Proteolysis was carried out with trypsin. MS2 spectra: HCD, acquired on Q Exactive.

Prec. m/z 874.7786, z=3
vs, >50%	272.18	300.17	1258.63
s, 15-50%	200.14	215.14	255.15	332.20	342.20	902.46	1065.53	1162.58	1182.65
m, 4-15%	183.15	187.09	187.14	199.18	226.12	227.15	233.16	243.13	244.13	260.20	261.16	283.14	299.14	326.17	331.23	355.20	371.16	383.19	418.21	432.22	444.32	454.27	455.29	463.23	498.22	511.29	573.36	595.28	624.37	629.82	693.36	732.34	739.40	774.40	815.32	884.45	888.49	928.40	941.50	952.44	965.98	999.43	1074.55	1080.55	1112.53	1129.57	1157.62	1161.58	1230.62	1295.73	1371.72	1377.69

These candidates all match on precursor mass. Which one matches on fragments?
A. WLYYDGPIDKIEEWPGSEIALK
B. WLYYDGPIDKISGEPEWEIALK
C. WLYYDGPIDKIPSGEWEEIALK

Option: C; peptide: WLYYDGPIDKIPSGEWEEIALK.

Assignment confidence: 99%
Ions assigned: 260.20 [y2+], 272.18 [a2+], 300.17 [b2+], 326.17 [int(PID)], 331.23 [y3+], 355.20 [int(IPSG)], 371.16 [int(PSGE)], 383.19 [int(DGPI)], 444.32 [y4+], 454.27 [int(PIDK)], 463.23 [b3+], 573.36 [y5+], 629.82 [y11++], 888.49 [y7+], 941.50 [y17++], 952.44 [b16-NH3++], 1074.55 [y9+], 1080.55 [y19++], 1161.58 [y10+], 1258.63 [y11+], 1371.72 [y12+]
Further peaks fit a co-eluting peptide: TLVSAGADKNSLIQVAYGYGLFTGGLGIHYGAER [z=4] - 215.14 [b2+], 432.22 [y4+], 595.28 [y5+], 732.34 [y6+], 1129.57 [y11+], 1157.62 [b12+], 1230.62 [y12+], 1377.69 [y13+]